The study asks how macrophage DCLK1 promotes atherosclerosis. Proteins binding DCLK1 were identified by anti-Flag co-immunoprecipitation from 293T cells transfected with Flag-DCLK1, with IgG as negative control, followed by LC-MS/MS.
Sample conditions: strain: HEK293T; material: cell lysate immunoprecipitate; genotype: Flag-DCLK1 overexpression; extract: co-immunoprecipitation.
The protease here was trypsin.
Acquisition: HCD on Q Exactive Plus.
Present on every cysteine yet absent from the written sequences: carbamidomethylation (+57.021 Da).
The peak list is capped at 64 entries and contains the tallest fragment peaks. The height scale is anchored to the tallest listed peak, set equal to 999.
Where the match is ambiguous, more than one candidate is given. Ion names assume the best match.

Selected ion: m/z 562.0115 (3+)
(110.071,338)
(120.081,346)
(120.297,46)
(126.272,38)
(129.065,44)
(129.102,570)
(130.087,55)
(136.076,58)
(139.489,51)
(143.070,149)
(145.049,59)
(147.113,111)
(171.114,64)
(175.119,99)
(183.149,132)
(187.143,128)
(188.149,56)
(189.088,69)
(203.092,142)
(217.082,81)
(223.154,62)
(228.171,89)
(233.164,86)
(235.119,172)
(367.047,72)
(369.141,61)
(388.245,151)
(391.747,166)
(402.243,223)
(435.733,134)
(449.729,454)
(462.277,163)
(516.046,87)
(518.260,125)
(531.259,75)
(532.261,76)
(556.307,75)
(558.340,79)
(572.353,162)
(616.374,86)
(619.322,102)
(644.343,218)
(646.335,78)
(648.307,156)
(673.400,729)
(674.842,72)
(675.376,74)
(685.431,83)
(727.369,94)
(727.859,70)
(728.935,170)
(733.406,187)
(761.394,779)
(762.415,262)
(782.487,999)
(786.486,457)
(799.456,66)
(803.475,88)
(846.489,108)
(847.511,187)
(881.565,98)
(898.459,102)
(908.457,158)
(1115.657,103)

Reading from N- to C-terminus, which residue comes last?
The residue is arginine (R).

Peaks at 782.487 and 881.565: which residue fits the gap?
Subtraction gives 99.078, which matches the residue mass of valine (V) (99.068).

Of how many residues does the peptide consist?
15 residues long.

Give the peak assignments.
y1 +R 175.119, y5 572.353, y6 +L 685.431, y7 +P 782.487, y7++ 391.747, y8 +V 881.565, y10 +PH 1115.657, y10++ 558.340, y13++ +EVL 728.935, b2 +VK 228.171, b7 803.475, b7++ 402.243, Imm-H 110.071

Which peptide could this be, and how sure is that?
{"VKEVLPHVPLGVIQR": "very strong"}

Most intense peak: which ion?
The ion observed at m/z 782.487 is y7. It represents the last 7 residues (PLGVIQR), charge 1+.

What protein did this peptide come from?
Lipid droplet-regulating VLDL assembly factor AUP1 (AUP1, Q9Y679), residues 304 to 318.

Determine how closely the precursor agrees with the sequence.
Theory gives m/z 562.0138; the error is then -4.1 ppm.